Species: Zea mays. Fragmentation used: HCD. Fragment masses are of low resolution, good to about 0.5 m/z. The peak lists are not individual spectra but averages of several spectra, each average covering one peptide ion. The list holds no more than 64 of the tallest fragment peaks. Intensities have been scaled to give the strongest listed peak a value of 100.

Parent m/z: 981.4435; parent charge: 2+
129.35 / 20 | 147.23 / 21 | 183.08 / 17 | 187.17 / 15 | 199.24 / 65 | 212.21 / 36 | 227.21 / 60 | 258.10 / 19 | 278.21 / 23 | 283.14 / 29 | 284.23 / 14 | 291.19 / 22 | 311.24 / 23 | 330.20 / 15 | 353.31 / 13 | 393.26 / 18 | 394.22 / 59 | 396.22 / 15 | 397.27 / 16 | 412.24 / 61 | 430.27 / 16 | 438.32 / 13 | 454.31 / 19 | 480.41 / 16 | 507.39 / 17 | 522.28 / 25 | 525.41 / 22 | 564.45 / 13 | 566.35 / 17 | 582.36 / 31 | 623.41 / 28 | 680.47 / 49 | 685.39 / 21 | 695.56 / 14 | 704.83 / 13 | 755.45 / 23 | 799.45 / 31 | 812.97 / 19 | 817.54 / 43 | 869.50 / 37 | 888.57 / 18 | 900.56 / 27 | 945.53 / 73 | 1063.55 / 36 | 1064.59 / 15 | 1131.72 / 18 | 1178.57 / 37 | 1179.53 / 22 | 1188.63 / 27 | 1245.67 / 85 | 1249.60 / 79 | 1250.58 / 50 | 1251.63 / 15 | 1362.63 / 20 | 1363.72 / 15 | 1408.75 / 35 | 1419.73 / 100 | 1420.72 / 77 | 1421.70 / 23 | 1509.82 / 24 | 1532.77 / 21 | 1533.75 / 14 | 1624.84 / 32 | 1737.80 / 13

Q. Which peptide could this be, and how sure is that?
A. EAGATIGIADYTNYEDMK
Confidence in the match: 99%

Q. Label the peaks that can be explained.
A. 147.23 [y1], 183.08 [b2-H2O], 258.10 [b3], 278.21 [y2], 311.24 [b4-H2O], 393.26 [y3], 412.24 [b5-H2O], 430.27 [b5], 522.28 [y4], 525.41 [b6-H2O], 582.36 [b7-H2O], 685.39 [y5], 695.56 [b8-H2O], 799.45 [y6], 817.54 [y14^2], 900.56 [y7], 1063.55 [y8], 1064.59 [y8 M+1], 1178.57 [y9], 1179.53 [y9 M+1], 1249.60 [y10], 1250.58 [y10 M+1], 1362.63 [y11], 1363.72 [y11 M+1], 1419.73 [y12], 1420.72 [y12 M+1], 1532.77 [y13], 1533.75 [y13 M+1]

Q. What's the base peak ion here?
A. It is y12 at m/z 1419.73: the last 12 residues (GIADYTNYEDMK), charge 1+.